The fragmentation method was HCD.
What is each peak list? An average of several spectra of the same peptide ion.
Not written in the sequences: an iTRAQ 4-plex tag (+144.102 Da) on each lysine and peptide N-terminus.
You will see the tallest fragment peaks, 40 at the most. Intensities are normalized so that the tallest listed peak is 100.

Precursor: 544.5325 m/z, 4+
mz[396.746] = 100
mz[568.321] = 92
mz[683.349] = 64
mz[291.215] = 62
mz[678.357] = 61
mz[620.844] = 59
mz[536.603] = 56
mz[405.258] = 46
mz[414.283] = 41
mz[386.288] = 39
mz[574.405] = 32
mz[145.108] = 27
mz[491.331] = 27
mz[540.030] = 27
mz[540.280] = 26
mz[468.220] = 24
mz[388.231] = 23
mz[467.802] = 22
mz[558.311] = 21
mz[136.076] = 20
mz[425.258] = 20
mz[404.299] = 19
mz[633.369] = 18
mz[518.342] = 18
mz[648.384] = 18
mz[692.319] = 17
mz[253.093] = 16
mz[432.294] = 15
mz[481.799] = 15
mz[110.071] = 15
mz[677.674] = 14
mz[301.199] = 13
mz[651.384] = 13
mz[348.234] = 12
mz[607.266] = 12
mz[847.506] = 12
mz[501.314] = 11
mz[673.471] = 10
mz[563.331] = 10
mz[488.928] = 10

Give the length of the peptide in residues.
14 residues long.

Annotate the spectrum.
y1 +K 291.22
y2 +N 405.26
y3 +Y 568.32
y4 +D 683.35
y6^2+ +DH 468.22
y8^2+ +YD 607.27
y10^2+ +GI 692.32
b4^2+ 396.75
b5^2+ +G 425.26
b6^2+ +I 481.80
b7^2+ +Y 563.33
b8^2+ +D 620.84
b9^2+ +D 678.36
b11^3+ +HD 536.60
y2-NH3 388.23
precursor-H2O^4+ 540.03
precursor-NH3^4+ 540.28
int DH 253.09
int KI 386.29
int KID 501.31
Imm-H 110.07
Imm-Y 136.08
tag ion 145.11

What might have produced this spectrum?
* FKIDGIYDDHDYNK (99%)

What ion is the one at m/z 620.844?
That peak, m/z 620.844, is b8^2+: the first 8 residues (FKIDGIYD), charge 2+.

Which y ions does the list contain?
y1, y2, y3, y4, y6, y8 and y10.

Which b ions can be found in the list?
b4, b5, b6, b7, b8, b9 and b11.